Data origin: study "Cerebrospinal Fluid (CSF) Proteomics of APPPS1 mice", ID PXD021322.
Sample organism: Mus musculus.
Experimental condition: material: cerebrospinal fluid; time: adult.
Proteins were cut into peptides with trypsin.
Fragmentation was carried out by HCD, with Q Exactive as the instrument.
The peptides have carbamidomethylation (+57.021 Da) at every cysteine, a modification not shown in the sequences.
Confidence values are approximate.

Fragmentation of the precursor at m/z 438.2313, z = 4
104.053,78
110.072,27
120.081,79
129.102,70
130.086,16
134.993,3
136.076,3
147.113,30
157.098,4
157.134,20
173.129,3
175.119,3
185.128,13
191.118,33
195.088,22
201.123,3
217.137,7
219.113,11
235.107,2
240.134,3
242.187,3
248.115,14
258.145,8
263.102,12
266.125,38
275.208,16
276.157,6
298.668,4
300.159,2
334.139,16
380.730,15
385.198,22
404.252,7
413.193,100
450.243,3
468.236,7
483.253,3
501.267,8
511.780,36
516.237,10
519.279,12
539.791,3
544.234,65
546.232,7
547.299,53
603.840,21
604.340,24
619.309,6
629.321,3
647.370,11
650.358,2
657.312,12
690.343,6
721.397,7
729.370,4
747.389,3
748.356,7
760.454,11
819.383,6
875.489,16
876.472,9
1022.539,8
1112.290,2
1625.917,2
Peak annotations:
m/z 147.113: y1 +K
m/z 275.208: y2 +K
m/z 404.252: y3 +E
m/z 519.279: y4 +D
m/z 647.370: y5 +K
m/z 760.454: y6 +L
m/z 380.730: y6²⁺
m/z 875.489: y7 +D
m/z 511.780: y8²⁺ +F
m/z 547.299: y9²⁺ +A
m/z 603.840: y10²⁺ +L
m/z 195.088: b2 +HG
m/z 266.125: b3 +A
m/z 413.193: b4 +F
m/z 544.234: b5 +M
m/z 657.312: b6 +L
m/z 129.102: y1-H2O
m/z 130.086: y1-NH3
m/z 501.267: y4-H2O
m/z 248.115: b3-H2O
m/z 385.198: a4
m/z 516.237: a5
m/z 629.321: a6
m/z 157.134: internal-LA-CO
m/z 185.128: internal-LA
m/z 191.118: internal-AF-CO
m/z 219.113: internal-AF
m/z 235.107: internal-FD-CO
m/z 240.134: internal-EK-H2O
m/z 242.187: internal-LK
m/z 258.145: internal-EK
m/z 263.102: internal-FD
m/z 334.139: internal-AFD
m/z 104.053: imm M
m/z 110.072: imm H
m/z 120.081: imm F
m/z 604.340: y10²⁺ iso1
ID: HGAFMLAFDLKDEKK (99%)
PTMs: none; Molecular formula: C80H124N20O22S; Matched intensity: 88%; Cleavages seen: 13 of 14; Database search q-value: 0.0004; Measured neutral mass: 1748.896 Da; Order not shown by the fragments: H1-G2